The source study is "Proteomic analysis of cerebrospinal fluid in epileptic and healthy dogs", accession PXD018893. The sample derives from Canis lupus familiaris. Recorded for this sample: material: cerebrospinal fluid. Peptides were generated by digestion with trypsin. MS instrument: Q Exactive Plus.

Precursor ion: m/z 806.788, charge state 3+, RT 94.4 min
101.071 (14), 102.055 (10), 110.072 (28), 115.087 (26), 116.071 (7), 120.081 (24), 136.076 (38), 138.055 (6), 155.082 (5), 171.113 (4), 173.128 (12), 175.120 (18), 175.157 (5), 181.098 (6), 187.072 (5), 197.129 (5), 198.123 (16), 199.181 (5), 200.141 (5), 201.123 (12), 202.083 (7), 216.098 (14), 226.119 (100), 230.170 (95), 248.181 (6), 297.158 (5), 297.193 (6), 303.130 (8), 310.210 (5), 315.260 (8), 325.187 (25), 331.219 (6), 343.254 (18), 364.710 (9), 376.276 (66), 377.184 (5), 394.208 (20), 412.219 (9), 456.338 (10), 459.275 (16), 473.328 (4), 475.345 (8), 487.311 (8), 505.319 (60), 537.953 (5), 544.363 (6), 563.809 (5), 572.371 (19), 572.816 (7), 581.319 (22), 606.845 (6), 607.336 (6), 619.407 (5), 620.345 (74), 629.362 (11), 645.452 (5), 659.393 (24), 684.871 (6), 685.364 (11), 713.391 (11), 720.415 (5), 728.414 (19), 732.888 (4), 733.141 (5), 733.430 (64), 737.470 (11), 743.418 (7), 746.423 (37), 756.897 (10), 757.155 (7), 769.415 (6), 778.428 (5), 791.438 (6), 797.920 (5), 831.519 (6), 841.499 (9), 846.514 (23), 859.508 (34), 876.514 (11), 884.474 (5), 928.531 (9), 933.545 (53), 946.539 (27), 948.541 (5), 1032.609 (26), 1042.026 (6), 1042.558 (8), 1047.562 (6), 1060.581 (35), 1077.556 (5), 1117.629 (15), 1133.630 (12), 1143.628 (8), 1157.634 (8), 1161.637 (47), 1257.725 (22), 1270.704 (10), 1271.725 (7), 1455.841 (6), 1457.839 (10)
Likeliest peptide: [TMT6plex]-TQLSSLSNTPQVSLLDEK[TMT6plex]
Match confidence: near certain
PTMs: a TMT 6/10/11-plex tag on the N-terminus and a TMT 6/10/11-plex tag on K18
Calculated monoisotopic mass: 2417.3419 Da
Intensity explained: 64%
Backbone bonds with an ion: 15 of 17
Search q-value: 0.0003
Ions assigned: imm Q at 101.07, imm E at 102.06, internal LS-28 at 173.13, internal PQ-28 at 198.12, internal LS at 201.12, internal SN at 202.08, internal NT at 216.10, internal PQ at 226.12, cleaved tag at 230.17, internal SNT at 303.13, internal PQV at 325.19, b1 at 331.22, y1 at 376.28, internal PQVS at 412.22, b2 at 459.28, y2-18 at 487.31, y2 at 505.32, a3 at 544.36, y3 at 620.35, y9^2+ at 629.36, b4 at 659.39, b5-18 at 728.41, y4 at 733.43, b5 at 746.42, a6 at 831.52, b6-18 at 841.50, y5 at 846.51, b6 at 859.51, b7-18 at 928.53, y6 at 933.55, b7 at 946.54, y7 at 1032.61, b8 at 1060.58, a9 at 1133.63, b9-18 at 1143.63, b9 at 1161.64, y9 at 1257.73